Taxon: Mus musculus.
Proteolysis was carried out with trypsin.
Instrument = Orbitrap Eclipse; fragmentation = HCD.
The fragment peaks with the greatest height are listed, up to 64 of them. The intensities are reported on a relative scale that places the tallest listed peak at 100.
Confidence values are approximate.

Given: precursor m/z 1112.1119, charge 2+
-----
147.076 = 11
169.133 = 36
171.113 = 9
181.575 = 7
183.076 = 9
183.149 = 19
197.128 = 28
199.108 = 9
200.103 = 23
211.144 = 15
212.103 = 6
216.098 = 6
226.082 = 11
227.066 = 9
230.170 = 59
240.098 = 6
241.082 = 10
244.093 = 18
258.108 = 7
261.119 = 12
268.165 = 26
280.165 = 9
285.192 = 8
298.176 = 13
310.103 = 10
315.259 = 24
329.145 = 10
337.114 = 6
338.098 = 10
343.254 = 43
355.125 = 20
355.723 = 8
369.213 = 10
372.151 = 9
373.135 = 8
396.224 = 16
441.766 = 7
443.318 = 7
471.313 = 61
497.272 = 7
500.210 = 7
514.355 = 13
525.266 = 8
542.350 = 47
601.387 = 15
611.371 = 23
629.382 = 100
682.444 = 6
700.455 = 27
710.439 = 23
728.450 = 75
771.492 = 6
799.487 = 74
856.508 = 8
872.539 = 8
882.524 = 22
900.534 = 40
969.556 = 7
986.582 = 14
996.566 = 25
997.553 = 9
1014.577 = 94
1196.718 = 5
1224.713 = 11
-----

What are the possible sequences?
{"(+229.16)-IQASVATNPIITPVAQENQ": "99%"}

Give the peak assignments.
629.382 b_4 | 1014.577 b_8 | 728.450 b_5 | 799.487 b_6 | 471.313 b_2 | 230.170 tag ion | 542.350 b_3 | 343.254 b_1 | 900.534 b_7 | 169.133 internal-PV-CO | 197.128 internal-PV | 700.455 a_5 | 268.165 internal-PVA | 996.566 b_8-H2O | 315.259 a_1 | 200.103 internal-QA | 710.439 b_5-H2O | 611.371 b_4-H2O | 882.524 b_7-H2O | 183.149 internal-PI-CO | 244.093 y_2-NH3 | 396.224 internal-PVAQ | 601.387 a_4 | 211.144 internal-PI | 986.582 a_8 | 514.355 a_3 | 298.176 internal-TPV | 261.119 y_2 | 147.076 y_1 | 1224.713 b_10 | 369.213 internal-TPVA | 329.145 internal-AQE | 199.108 internal-TP | 171.113 internal-VA | 997.553 b_8-NH3 | 372.151 y_3-H2O | 280.165 internal-TPV-H2O | 373.135 y_3-NH3 | 872.539 a_7 | 525.266 internal-PVAQE | 258.108 internal-QE | 443.318 a_2 | 500.210 y_4-H2O | 240.098 internal-QE-H2O | 216.098 internal-TN | 212.103 internal-NP | 771.492 a_6 | 1196.718 a_10

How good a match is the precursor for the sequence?
Against the calculated m/z of 1112.1128, the error is -0.8 ppm.

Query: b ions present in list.
b1, b2, b3, b4, b5, b6, b7, b8 and b10.